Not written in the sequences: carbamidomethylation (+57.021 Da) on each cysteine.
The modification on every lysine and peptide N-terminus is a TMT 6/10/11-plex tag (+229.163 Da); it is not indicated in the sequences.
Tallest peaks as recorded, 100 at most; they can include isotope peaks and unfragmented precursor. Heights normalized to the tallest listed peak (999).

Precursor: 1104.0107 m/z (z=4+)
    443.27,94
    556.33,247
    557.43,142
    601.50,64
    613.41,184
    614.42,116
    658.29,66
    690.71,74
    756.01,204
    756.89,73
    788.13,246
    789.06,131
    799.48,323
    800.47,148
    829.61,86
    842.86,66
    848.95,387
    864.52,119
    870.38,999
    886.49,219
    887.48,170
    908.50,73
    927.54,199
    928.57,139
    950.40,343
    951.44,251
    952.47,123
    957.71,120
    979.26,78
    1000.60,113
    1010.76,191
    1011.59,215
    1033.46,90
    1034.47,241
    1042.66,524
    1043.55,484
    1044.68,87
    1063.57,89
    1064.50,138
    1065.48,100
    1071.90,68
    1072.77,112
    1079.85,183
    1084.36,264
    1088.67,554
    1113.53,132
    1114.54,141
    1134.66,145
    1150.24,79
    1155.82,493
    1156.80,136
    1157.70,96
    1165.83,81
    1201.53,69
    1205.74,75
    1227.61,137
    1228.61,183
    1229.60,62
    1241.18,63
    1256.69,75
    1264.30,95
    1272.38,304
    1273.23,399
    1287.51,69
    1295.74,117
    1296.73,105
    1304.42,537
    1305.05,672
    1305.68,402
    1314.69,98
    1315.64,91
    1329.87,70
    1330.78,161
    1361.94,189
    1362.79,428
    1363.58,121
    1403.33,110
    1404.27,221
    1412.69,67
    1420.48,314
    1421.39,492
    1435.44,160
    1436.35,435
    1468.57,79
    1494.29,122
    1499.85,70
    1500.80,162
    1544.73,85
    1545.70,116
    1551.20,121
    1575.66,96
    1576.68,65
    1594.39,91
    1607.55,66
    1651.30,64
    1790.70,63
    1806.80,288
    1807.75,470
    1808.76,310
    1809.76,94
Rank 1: NVLGWQDANSTEFDPTTSHPVVVDM[+15.9949]PEHNPGQM[+15.9949]GGTMR (60%); or NVLGWQDANSTEFDPTTSHPVVVDM[+15.9949]PEHNPGQMGGTM[+15.9949]R (35%)
Species: Homo sapiens; Precursor neutral mass: 4412.014 Da
Identified fragments for the leading candidate:
* 950.40 = y9
* 1064.50 = y10 +N
* 1201.53 = y11 +H
* 601.50 = y11^2
* 1042.66 = y19^2
* 1361.94 = y25^2
* 1435.44 = y26^2 +F
* 1499.85 = y27^2 +E
* 1807.75 = y33^2
* 443.27 = b2 +NV
* 556.33 = b3 +L
* 613.41 = b4 +G
* 799.48 = b5 +W
* 927.54 = b6 +Q
* 1113.53 = b8 +DA
* 1227.61 = b9 +N
* 1314.69 = b10 +S
* 1544.73 = b12 +TE
* 1806.80 = b14 +FD
* 1165.83 = b19^2
* 1362.79 = b23^2
* 1420.48 = b24^2 +D
* 1304.42 = y24^2 or b22-18^2
* 800.47 = b5 iso1
* 928.57 = b6 iso1
* 951.44 = y9 iso1
* 1065.48 = y10 iso1
* 1315.64 = b10 iso1

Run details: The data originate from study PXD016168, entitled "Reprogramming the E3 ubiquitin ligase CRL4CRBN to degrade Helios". Sample origin: Homo sapiens. Recorded for this sample: run type: fraction series; strain: Jurkat; material: cells; health: T-cell acute lymphoblastic leukemia cell line; time: 4 hours; tmt channels: vehicle (DMSO) x3, ALV1 1 µM, ALV2 1 µM; fraction: 4. The peptides come from proteins digested with trypsin. How were the spectra acquired? On Orbitrap Fusion Lumos, using CID. Low-resolution MS/MS; allow 0.5 m/z on fragment masses.